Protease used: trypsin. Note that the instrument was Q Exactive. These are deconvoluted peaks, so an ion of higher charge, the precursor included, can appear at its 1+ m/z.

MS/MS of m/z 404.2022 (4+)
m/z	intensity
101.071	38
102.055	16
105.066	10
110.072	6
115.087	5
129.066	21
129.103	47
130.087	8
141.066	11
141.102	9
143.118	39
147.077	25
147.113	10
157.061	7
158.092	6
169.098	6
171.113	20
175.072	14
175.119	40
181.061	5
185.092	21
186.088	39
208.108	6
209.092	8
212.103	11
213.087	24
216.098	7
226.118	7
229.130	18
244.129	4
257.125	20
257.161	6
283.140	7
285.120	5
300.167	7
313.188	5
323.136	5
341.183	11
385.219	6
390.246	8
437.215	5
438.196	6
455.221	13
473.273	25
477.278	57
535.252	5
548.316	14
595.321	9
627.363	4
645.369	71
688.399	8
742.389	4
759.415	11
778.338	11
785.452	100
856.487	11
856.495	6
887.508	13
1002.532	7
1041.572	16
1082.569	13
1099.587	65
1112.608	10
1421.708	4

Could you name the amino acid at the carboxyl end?
R, that is, arginine.

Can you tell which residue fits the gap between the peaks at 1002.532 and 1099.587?
Measured gap 97.055 versus residue mass 97.053: a match to proline (P).

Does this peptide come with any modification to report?
No modifications to list.

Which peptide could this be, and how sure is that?
SSQPDPDKNPASSKR 99%

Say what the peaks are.
101.07 Imm-Q; 147.08 a2; 157.06 b2-H2O; 158.09 y1-NH3; 175.07 b2; 175.12 y1; 283.14 internal NPA; 285.12 b3-H2O; 341.18 internal PDK; 390.25 y3; 438.20 internal QPDP; 477.28 y4; 548.32 y5; 627.36 y6-H2O; 645.37 y6; 742.39 y7-NH3; 759.42 y7; 887.51 y8; 1002.53 y9; 1082.57 y10-NH3; 1099.59 y10; 1421.71 y13-H2O

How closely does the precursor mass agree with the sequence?
The m/z should be 404.2024 in theory, so the error is -0.5 ppm.

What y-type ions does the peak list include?
y1, y3, y4, y5, y6, y7, y8, y9 and y10.

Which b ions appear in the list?
b2.

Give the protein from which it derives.
Proliferation marker protein Ki-67 (MKI67, P46013), residues 1617 to 1631.